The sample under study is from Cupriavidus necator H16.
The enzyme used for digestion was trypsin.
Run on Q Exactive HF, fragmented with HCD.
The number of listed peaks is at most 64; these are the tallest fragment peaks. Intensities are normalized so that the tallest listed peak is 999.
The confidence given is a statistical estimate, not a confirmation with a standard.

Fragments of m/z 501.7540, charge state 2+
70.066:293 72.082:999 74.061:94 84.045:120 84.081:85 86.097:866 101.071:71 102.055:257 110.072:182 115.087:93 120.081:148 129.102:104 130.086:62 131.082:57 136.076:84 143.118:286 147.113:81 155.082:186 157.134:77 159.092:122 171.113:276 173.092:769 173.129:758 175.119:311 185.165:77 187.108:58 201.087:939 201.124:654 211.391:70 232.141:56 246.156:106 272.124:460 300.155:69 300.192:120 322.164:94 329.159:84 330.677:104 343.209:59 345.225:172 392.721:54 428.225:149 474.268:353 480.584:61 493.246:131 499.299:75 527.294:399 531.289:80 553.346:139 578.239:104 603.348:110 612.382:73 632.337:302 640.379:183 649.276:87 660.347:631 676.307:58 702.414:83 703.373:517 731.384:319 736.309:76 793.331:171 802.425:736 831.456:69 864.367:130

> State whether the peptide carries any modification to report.
No, there is none to report.

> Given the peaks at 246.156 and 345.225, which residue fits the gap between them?
For a gap of 99.069, the match is valine (V), with residue mass 99.068.

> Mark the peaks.
72.08 [V immonium], 84.05 [E-H2O immonium], 102.06 [E immonium], 143.12 [int(VA-CO)], 159.09 [W immonium], 171.11 [int(VA)], 173.09 [a2], 175.12 [y1], 201.09 [b2], 246.16 [y2], 272.12 [b3], 300.16 [int(EVA)], 322.16 [y5-NH3²⁺], 329.16 [int(AAW)], 330.68 [y5²⁺], 345.23 [y3], 474.27 [y4], 660.35 [y5], 731.38 [y6], 802.43 [y7]

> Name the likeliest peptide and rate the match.
AEAAWEVAR
Reliability: 0.99
Other candidates: -
Likely also present: SLVATINER, charge 2, m/z 501.78; its peaks: 201.12 [b2], 300.19 [b3], 531.29 [y4], 632.34 [y5], 703.37 [y6]